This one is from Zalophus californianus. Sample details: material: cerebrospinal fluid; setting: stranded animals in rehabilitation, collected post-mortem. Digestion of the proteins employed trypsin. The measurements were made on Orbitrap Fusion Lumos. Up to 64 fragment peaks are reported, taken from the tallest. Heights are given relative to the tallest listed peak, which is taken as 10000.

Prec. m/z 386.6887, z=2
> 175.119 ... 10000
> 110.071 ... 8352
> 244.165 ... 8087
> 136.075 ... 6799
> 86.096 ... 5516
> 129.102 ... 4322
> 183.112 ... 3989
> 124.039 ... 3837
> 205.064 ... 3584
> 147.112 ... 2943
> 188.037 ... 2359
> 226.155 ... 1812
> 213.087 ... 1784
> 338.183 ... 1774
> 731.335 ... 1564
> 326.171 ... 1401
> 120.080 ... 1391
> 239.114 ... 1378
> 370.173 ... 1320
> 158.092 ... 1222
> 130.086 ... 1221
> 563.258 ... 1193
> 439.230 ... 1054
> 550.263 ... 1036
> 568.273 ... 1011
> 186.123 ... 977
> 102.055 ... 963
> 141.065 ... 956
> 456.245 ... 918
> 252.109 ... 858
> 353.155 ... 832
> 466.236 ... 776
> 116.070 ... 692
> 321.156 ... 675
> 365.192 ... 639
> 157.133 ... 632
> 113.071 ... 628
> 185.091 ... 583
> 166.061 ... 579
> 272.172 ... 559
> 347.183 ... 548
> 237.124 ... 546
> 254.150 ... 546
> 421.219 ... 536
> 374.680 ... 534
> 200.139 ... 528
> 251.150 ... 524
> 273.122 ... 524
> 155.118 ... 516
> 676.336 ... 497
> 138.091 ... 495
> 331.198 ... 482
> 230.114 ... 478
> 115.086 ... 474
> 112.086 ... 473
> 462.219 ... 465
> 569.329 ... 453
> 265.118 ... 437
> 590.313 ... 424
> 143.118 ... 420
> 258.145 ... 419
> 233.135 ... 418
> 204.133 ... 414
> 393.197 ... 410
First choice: TGNHTSR
Reliability: 65%
Fragment assignments: 175.119: y1, 273.122: b3, 158.092: y1-NH3, 141.065: b2-H2O, 353.155: internal NHT, 110.071: immonium H, 112.086: immonium R-NH3